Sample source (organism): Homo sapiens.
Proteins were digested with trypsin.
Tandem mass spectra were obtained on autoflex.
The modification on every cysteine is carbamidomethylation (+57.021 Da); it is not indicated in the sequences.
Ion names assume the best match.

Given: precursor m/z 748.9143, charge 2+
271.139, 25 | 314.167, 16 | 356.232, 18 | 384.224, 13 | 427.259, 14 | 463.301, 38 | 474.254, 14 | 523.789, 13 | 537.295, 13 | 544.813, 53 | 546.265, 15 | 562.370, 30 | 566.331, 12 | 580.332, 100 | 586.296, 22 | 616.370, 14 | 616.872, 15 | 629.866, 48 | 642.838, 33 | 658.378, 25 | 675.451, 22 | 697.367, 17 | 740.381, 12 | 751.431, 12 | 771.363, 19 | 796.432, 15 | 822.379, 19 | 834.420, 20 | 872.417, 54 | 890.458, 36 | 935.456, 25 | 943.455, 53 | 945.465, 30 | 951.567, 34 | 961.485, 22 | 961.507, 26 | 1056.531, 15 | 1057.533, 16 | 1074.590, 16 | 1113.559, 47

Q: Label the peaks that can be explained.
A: 463.301 is b4, 544.813 is b9 2+, 546.265 is y5, 562.370 is b5, 580.332 is b10 2+, 586.296 is y10 2+, 629.866 is b11 2+, 642.838 is y11 2+, 658.378 is b12 2+, 675.451 is b6, 822.379 is y7, 935.456 is y8, 951.567 is b8

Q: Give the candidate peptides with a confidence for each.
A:
* VLLHVLFEHAVGY: very high, 99%

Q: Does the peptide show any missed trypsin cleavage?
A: Zero missed sites.

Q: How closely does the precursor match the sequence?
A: The mass error is -3.1 ppm, as the calculated m/z is 748.9166.

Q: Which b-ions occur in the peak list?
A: b4, b5, b6, b8, b9, b10, b11 and b12.